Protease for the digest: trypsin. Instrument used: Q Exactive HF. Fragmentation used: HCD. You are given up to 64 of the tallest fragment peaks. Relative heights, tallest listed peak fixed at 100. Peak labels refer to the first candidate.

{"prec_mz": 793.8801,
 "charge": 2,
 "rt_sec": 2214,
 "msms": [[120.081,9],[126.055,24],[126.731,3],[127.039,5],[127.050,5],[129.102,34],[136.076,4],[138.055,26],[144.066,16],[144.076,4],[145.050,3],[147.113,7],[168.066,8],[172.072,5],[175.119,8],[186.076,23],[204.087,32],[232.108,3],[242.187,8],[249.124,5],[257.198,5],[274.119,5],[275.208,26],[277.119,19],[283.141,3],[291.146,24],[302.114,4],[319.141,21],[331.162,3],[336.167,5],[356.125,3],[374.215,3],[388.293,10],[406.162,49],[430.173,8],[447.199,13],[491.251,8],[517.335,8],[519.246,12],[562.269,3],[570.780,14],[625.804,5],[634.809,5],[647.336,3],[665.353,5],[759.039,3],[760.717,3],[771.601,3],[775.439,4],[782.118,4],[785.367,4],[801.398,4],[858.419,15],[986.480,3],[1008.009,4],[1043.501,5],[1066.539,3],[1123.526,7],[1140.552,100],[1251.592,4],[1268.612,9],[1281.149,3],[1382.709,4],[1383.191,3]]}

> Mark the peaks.
y_1 +R 175.119, y_3 +AQ 374.215, y_7 801.398, y_8 +G 858.419, y_9 +Q 986.480, y_10 +G 1043.501, y_11 +P 1140.552, y_11^2 570.780, y_12 +Q 1268.612, y_12^2 634.809, b_1 +[+57.0215]-N 172.072, b_2 +F 319.141, b_3 +Q 447.199, y_11-NH3 1123.526, y_11-NH3^2 562.269, y_12-NH3 1251.592, b_2-NH3 302.114, b_3-NH3 430.173, a_1 144.076, a_2 291.146, precursor-NH3^2 785.367, internal QPG 283.141, F immonium 120.081

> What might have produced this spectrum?
[+57.0215]-NFQPGQGGQNQAQR
Estimated confidence: 0.85
Alternative assignments: another sequence or form [0.15]

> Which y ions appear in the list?
y1, y3, y7, y8, y9, y10, y11 and y12.

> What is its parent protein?
Y-box protein (ybp, A2A246), residues 206 to 219.

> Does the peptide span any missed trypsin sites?
It has none.